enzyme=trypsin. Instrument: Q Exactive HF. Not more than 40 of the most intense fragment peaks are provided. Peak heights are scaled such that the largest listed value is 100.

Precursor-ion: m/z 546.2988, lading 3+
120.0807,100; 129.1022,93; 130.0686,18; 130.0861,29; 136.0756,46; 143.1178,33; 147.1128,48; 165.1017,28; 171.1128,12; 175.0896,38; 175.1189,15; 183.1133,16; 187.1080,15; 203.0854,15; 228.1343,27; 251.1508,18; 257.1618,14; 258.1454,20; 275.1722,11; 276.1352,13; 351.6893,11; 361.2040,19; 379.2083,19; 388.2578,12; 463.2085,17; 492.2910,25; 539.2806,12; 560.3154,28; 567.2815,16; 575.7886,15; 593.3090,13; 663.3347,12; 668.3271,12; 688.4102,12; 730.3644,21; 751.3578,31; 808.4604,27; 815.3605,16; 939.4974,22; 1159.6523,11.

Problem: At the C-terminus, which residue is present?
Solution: Lysine, K.

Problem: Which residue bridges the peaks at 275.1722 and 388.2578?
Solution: Difference 113.0856, in line with leucine or isoleucine (L/I) (residue mass 113.0841).

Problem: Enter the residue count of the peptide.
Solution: Residue count: 14.

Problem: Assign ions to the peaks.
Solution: 147.1128 (y1), 275.1722 (y2), 388.2578 (y3), 808.4604 (y7), 228.1343 (b2), 593.3090 (b5), 730.3644 (b6), 575.7886 (b10++), 129.1022 (y1-H2O), 130.0861 (y1-NH3), 257.1618 (y2-H2O), 258.1454 (y2-NH3), 567.2815 (b10-NH3++), 120.0807 (imm(F))

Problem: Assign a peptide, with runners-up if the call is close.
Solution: LNVHEHVSFSVLQK (0.99)

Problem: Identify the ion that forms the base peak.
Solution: Peak m/z 120.0807 -> imm(F): the immonium ion of phenylalanine.

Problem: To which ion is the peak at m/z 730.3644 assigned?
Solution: What appears at m/z 730.3644 is b6, namely the first 6 residues (LNVHEH), charge 1+.

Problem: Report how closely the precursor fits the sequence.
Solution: Theoretical m/z 546.2984; mass error +0.8 ppm.